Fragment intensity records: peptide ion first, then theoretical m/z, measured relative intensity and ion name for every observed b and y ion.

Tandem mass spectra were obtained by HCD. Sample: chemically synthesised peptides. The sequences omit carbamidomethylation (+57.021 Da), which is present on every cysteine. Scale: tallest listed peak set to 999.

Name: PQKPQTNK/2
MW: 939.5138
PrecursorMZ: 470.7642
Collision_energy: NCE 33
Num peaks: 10
147.1128 250 y1+
226.1186 849 b2+
261.1557 150 y2+
354.2136 140 b3+
362.2034 220 y3+
490.2620 60 y4+
587.3148 999 y5+
680.3726 70 b6+
715.4097 569 y6+
843.4683 180 y7+

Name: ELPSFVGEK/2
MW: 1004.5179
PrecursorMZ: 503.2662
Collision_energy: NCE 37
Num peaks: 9
147.1128 210 y1+
243.1339 100 b2+
276.1554 80 y2+
333.1768 649 y3+
382.2029 549 y7++
432.2453 460 y4+
579.3137 410 y5+
666.3457 999 y6+
763.3985 709 y7+

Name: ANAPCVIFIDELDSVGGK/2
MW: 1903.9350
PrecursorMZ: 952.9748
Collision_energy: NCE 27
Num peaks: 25
147.1128 40 y1+
186.0873 210 b2+
204.1343 30 y2+
257.1244 150 b3+
261.1557 160 y3+
354.1772 40 b4+
360.2242 30 y4+
447.2562 80 y5+
514.2078 30 b5+
562.2831 60 y6+
613.2762 130 b6+
675.3672 60 y7+
726.3604 140 b7+
804.4098 90 y8+
824.9162 999 y15++
860.4348 230 y16++
873.4287 60 b8+
919.4367 330 y9+
986.5128 40 b9+
1032.5208 270 y10+
1179.5892 689 y11+
1292.6732 470 y12+
1391.7417 140 y13+
1551.7723 80 y14+
1648.8251 200 y15+

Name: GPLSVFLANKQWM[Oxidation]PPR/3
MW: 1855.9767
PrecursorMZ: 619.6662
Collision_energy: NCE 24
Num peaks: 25
155.0815 290 b2+
175.1190 10 y1+
268.1656 160 b3+
351.6732 20 y5++
355.1976 100 b4+
369.2245 150 y3+
454.2660 100 b5+
479.7500 30 y7++
516.2599 80 y4+
536.7715 90 y8++
572.2900 240 y9++
578.3297 30 b11++
601.3344 70 b6+
628.8320 240 y10++
671.3693 30 b12++
702.3663 999 y11++
714.4185 30 b7+
744.8870 30 b13++
751.9005 350 y12++
785.4556 10 b8+
795.4165 899 y13++
830.3978 60 y6+
851.9585 340 y14++
1027.5935 10 b10+
1155.6521 20 b11+

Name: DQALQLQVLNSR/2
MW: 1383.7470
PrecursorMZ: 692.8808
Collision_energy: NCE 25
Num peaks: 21
175.1190 30 y1+
244.0928 589 b2+
262.1510 110 y2+
315.1299 999 b3+
376.1939 270 y3+
428.2140 310 b4+
479.2774 30 y8++
489.2780 330 y4+
535.8195 40 y9++
556.2725 140 b5+
571.3380 40 y10++
588.3464 270 y5+
669.3566 150 b6+
716.4050 490 y6+
797.4152 50 b7+
829.4890 549 y7+
896.4836 80 b8+
957.5476 659 y8+
1009.5677 40 b9+
1070.6317 250 y9+
1141.6688 230 y10+

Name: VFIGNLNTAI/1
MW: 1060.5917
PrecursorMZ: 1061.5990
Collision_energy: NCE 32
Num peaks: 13
132.1019 24 y1+
203.1390 36 y2+
247.1441 999 b2+
304.1867 48 y3+
360.2282 253 b3+
417.2496 144 b4+
531.2925 541 b5+
644.3766 722 b6+
702.3781 24 y7+
758.4196 169 b7+
815.4622 108 y8+
859.4672 120 b8+
930.5043 60 b9+

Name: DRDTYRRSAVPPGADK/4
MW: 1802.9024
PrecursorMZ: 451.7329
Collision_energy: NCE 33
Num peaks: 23
147.1128 319 y1+
244.1292 58 y5++
262.1397 130 y2+
272.1353 43 b2+
292.6556 145 y6++
321.8300 29 b7+++
333.1768 29 y3+
350.8407 43 b8+++
374.5197 101 b9+++
387.1623 217 b3+
390.1983 87 y4+
407.5425 145 b10+++
439.8935 449 b11+++
472.2444 87 b12+++
473.2564 188 y13+++
487.2511 246 y5+
491.2515 492 b13+++
514.9305 376 b14+++
553.2729 999 b15+++
561.2759 43 b9++
584.3038 130 y6+
610.8102 87 b10++
736.3737 101 b13++

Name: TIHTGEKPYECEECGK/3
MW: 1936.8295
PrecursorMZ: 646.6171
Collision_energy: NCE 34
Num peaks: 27
147.1128 202 y1+
204.1343 319 y2+
215.1390 106 b2+
352.1979 553 b3+
364.1649 542 y3+
391.6440 42 y6++
453.2456 53 b4+
493.2075 266 y4+
510.2671 32 b5+
578.7853 21 b10++
586.2233 330 y9++
622.2501 181 y5+
639.3097 96 b6+
650.2708 181 y10++
658.8006 21 b11++
723.3219 42 b12++
743.3029 234 y12++
767.4046 32 b7+
782.2808 510 y6+
793.8267 595 y13++
862.3561 468 y14++
911.3234 425 y7+
1074.3867 287 y8+
1171.4395 999 y9+
1299.5344 64 y10+
1485.5985 64 y12+
1586.6461 21 y13+

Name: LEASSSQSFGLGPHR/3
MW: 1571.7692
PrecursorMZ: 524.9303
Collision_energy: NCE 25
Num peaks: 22
175.1190 30 y1+
233.6297 10 y4++
243.1339 350 b2+
314.1711 50 b3+
318.6824 20 y6++
392.2166 20 y7++
401.2031 10 b4+
409.2306 50 y3+
435.7327 20 y8++
466.2521 130 y4+
499.7620 20 y9++
543.2780 60 y10++
579.3362 30 y5+
586.7940 110 y11++
630.3100 210 y12++
636.3576 130 y6+
665.8286 999 y13++
730.3499 210 y14++
783.4260 50 y7+
790.3577 10 b8+
870.4581 80 y8+
998.5167 10 y9+

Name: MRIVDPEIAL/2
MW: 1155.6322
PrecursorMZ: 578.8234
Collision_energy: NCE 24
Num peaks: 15
132.1019 120 y1+
203.1390 559 y2+
316.2231 60 y3+
356.6942 10 b6++
421.2155 170 b7++
477.7575 619 b8++
500.3014 60 b4+
513.2761 440 b9++
542.3184 50 y5+
615.3283 200 b5+
657.3454 10 y6+
712.3810 10 b6+
841.4236 999 b7+
954.5077 789 b8+
1025.5448 190 b9+

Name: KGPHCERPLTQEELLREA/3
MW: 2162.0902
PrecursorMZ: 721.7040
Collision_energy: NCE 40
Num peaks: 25
186.1237 79 b2+
375.1987 191 y3+
420.2354 90 b4+
433.2085 34 b7++
488.2827 168 y4+
538.2769 34 b9++
580.2661 45 b5+
588.8008 45 b10++
601.3668 359 y5+
652.8300 56 b11++
709.3086 112 b6+
717.3513 90 b12++
727.9017 168 y12++
730.4094 314 y6+
781.8726 101 b13++
792.4230 191 y13++
838.4147 56 b14++
859.4520 281 y7+
872.4384 999 y14++
940.9678 483 y15++
987.5106 191 y8+
989.4942 180 y16++
1018.0049 426 y17++
1088.5582 202 y9+
1298.6951 269 y11+